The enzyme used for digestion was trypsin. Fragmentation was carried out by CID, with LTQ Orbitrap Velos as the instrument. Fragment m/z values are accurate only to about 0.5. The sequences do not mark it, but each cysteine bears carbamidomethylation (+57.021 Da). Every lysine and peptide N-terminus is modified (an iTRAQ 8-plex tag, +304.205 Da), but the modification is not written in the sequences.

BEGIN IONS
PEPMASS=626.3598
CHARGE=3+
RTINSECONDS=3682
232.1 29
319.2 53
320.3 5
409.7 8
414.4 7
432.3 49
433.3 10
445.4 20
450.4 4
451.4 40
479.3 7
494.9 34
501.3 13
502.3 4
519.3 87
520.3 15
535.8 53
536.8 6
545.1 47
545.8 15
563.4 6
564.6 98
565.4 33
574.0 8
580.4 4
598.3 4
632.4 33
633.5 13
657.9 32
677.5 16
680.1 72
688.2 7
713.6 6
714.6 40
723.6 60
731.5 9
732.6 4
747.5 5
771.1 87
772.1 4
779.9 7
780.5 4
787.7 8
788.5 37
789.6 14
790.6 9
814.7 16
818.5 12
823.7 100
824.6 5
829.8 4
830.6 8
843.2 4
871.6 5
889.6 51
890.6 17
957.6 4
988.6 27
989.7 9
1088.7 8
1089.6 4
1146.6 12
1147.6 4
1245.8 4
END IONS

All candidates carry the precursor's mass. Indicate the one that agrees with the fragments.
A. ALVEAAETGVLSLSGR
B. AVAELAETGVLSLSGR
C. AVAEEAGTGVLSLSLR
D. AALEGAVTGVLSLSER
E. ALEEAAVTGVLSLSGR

Candidate E. Matching b and y ions: 15 for A, 14 for B, 3 for C, 0 for D and 17 for E.

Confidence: 99%
Interpreted peaks: {"y(2)": 232.1, "y(3)": 319.2, "y(4)": 432.3, "y(5)": 519.3, "y(6)": 632.4, "y(7)": 731.5, "y(8)": 788.5, "y(9)": 889.6, "y(9)^2+": 445.4, "y(10)^2+": 494.9, "b(4)": 747.5, "b(5)": 818.5, "b(5)^2+": 409.7, "b(8)^2+": 545.1, "b(9)": 1146.6, "b(9)^2+": 574.0, "b(10)": 1245.8, "b(11)^2+": 680.1, "b(12)^2+": 723.6, "b(14)^2+": 823.7, "y(5)-18": 501.3, "b(12)-18^2+": 714.6, "b(13)-18^2+": 771.1, "b(14)-18^2+": 814.7, "b(15)-18^2+": 843.2, "y(10) or b(7)": 988.6, "y(4) isotope": 433.3, "y(5) isotope": 520.3, "y(6) isotope": 633.5, "y(7) isotope": 732.6, "y(8) isotope": 789.6, "y(9) isotope": 890.6, "b(9) isotope": 1147.6}